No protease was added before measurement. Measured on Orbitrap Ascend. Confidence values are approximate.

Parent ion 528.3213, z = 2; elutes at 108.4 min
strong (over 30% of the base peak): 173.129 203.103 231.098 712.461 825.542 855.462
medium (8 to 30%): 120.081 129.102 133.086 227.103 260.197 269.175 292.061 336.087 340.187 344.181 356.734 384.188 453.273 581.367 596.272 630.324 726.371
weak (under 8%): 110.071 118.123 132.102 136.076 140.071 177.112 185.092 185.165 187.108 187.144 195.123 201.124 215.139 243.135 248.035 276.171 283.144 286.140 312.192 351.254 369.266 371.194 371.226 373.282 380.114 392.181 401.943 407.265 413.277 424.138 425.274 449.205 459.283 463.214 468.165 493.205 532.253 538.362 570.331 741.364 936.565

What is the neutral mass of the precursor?
The calculation (m/z − 1.00728) × 2 returns 1054.628 Da.

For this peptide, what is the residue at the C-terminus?
Leucine or isoleucine (L/I)

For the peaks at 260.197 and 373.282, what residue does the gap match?
The gap is 113.085, which matches leucine or isoleucine (L/I), residue mass 113.084.

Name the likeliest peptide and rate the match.
1) TELPELLKL, 99%

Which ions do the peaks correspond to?
712.461 is y6, 231.098 is b2, 825.542 is y7, 203.103 is a2, 453.273 is int. LPEL, 260.197 is y2, 356.734 is y6^2, 340.187 is int. ELP, 581.367 is int. PELLK, 344.181 is b3, 413.277 is y7^2, 132.102 is y1, 373.282 is y3

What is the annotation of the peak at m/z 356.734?
What appears at m/z 356.734 is y6^2, namely the last 6 residues (PELLKL), charge 2+.

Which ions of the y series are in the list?
y1, y2, y3, y6 and y7.